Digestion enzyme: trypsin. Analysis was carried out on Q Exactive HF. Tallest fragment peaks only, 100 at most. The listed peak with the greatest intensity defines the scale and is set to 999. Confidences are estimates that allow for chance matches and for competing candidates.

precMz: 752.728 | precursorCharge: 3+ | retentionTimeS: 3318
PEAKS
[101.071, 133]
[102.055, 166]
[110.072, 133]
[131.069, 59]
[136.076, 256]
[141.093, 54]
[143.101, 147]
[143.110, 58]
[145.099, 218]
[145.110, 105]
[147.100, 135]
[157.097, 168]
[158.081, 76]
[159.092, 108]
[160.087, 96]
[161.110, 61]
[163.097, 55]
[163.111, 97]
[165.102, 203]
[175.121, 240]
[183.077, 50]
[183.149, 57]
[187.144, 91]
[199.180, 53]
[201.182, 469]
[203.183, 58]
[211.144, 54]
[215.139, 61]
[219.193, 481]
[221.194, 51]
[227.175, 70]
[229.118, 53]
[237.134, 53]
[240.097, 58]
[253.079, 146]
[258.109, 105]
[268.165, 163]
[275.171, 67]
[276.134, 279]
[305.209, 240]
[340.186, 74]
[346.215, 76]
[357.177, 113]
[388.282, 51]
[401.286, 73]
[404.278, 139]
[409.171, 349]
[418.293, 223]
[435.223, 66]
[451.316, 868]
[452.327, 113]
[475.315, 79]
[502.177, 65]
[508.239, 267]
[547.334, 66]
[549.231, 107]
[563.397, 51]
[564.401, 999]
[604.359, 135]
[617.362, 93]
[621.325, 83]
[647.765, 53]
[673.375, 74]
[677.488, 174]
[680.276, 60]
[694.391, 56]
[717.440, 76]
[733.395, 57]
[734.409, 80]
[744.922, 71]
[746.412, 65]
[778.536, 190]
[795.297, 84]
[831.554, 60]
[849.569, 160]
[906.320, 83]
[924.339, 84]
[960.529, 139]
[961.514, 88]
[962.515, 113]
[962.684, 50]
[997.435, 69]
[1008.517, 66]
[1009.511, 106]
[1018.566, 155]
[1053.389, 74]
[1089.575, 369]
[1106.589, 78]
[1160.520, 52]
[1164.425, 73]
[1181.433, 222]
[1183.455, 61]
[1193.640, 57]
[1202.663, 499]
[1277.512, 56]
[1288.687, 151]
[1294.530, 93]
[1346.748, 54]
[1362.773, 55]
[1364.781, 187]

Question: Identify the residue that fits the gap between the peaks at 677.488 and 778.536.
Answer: Observed 101.048, residue mass 101.048, matched to threonine (T).

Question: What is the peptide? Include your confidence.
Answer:
- FQSGEMDEEQILATILK[iTRAQ8plex] (high)

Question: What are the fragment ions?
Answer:
y1: 451.316
y2: 564.401
y3: 677.488
y4: 778.536
y5: 849.569
b2: 276.134
b5: 549.231
b6: 680.276
b7: 795.297
b8: 924.339
b9: 1053.389
b10: 1181.433
b11: 1294.530
y5-H2O: 831.554
b8-H2O: 906.320
b10-NH3: 1164.425
b11-NH3: 1277.512
internal DEEQ: 502.177
imm(Q): 101.071
imm(E): 102.055

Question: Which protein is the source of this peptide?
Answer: Putative calcyphosin-like protein (C7M84_011530, A0A3R7Q743), residues 165 to 181.